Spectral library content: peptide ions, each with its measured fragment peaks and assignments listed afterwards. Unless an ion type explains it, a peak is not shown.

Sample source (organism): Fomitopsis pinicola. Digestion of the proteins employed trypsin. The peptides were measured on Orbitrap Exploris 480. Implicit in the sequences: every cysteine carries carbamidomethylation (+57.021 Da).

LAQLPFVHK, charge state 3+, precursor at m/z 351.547
200.103   1000 <internal-AQ>
627.362   661 <y(5)>
284.172   618 <y(2)>
157.134   443 <a(2)>
313.187   336 <b(3)>
314.184   282 <y(5)²⁺>
120.081   273 <immonium F>
266.161   252 <y(2)-H2O>
383.240   223 <y(3)>
740.450   210 <y(6)>
481.256   207 <internal-PFVH>
185.129   182 <b(2)>
530.312   174 <y(4)>
147.113   149 <y(1)>
237.136   147 <internal-VH>
129.102   142 <y(1)-H2O>
245.129   113 <internal-PF>
130.086   79 <y(1)-NH3>
344.195   76 <internal-PFV>
217.135   66 <internal-PF-CO>
ID confidence: 0.99

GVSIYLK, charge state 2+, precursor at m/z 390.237
129.102   1000 <a(2)>
136.076   357 <immonium Y>
147.114   275 <y(1)>
623.378   244 <y(5)>
260.197   227 <y(2)>
157.097   180 <b(2)>
130.086   151 <y(1)-NH3>
ID confidence: 0.90